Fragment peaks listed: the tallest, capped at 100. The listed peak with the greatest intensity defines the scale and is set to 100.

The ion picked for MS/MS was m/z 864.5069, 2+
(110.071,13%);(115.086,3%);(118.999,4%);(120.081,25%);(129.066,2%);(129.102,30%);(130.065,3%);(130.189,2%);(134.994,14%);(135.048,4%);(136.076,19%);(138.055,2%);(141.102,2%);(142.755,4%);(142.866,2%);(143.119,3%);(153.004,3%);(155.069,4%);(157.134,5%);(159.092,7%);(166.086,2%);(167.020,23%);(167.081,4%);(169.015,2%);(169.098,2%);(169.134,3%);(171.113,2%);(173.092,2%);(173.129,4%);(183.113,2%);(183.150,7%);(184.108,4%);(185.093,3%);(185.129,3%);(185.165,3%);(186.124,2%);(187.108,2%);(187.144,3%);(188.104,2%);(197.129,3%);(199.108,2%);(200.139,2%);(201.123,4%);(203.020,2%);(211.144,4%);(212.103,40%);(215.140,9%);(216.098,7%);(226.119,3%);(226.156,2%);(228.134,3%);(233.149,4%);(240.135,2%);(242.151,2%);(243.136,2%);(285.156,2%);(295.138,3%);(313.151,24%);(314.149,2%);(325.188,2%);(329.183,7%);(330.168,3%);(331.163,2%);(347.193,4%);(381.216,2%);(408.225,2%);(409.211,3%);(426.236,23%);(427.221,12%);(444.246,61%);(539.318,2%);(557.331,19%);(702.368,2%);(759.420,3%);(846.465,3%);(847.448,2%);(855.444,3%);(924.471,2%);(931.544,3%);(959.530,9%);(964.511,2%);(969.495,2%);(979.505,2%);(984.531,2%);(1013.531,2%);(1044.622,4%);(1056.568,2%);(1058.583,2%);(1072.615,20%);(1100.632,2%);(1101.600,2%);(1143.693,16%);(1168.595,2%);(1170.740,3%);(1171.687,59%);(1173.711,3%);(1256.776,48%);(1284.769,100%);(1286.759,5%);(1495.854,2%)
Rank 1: AIAEFARSLLVIPNTL (0.99)
PTMs: none
Chemical formula: C80H134N20O22
Precursor error: +0.6 ppm
Cleavages seen: 8 of 15
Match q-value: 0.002
Taxon: Homo sapiens
Peak identities:
1284.769,b12
444.246,y4
1171.687,b11
1256.776,a12
212.103,internal-PN
120.081,imm. F
313.151,internal-PNT
426.236,y4-H2O
1072.615,b10
557.331,y5
1143.693,a11
427.221,y4-NH3
215.140,y2-H2O
959.530,b9
216.098,internal-NT
329.183,y3-H2O
183.150,internal-IP-CO
157.134,a2
201.123,internal-SL
211.144,internal-IP
233.149,y2
184.108,internal-PN-CO
173.129,internal-SL-CO
1044.622,a10
347.193,y3
931.544,a9
759.420,b7
330.168,y3-NH3
295.138,internal-PNT-H2O
185.129,b2
325.188,internal-IPN
539.318,y5-H2O
1495.854,b14
188.104,internal-NT-CO
183.113,internal-SL-H2O

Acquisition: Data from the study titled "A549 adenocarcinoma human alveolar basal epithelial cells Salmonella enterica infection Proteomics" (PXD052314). Species listed for the study: Escherichia coli and Homo sapiens. The sample: strain: A549; material: cells. No protease was used to prepare these peptides. These are HCD spectra acquired on Orbitrap Exploris 480.